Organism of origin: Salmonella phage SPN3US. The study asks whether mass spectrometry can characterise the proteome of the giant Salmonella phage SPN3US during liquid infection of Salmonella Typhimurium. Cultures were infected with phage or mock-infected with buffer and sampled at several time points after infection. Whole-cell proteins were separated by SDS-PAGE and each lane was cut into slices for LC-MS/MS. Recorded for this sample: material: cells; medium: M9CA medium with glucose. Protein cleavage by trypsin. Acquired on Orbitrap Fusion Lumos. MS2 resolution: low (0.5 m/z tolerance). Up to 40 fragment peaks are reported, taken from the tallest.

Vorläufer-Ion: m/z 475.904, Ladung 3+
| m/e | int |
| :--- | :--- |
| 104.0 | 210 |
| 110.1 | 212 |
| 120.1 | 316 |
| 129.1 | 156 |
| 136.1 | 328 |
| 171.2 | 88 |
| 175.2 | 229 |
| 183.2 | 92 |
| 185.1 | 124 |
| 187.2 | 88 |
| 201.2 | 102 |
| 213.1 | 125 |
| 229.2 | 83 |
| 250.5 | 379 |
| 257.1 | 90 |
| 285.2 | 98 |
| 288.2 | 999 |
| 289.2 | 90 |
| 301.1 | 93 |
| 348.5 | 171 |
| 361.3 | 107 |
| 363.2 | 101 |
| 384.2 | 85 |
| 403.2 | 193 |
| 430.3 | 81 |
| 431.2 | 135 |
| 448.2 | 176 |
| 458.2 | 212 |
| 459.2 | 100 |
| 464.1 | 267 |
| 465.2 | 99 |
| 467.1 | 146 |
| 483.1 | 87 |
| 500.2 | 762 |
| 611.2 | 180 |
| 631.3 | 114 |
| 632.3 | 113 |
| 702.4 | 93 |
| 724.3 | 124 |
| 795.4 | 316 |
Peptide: YYHFIAMPDLR (99%)
Molecular formula: C68H96N16O16S | Theoretical neutral mass: 1424.6911 Da | Share of listed intensity explained: 64% | Bonds covered: 8 of 10 | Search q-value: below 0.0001 | Precursor neutral mass: 1424.690 Da | Order taken from the database: Y1-H3
Peak assignments:
y1	175.2
y2	288.2
y3	403.2
y4	500.2
y4++	250.5
y5	631.3
y6	702.4
b3	464.1
b4	611.2
b5	724.3
b6	795.4
imm. M	104.0
imm. H	110.1
imm. F	120.1
imm. Y	136.1
b3 isotope	465.2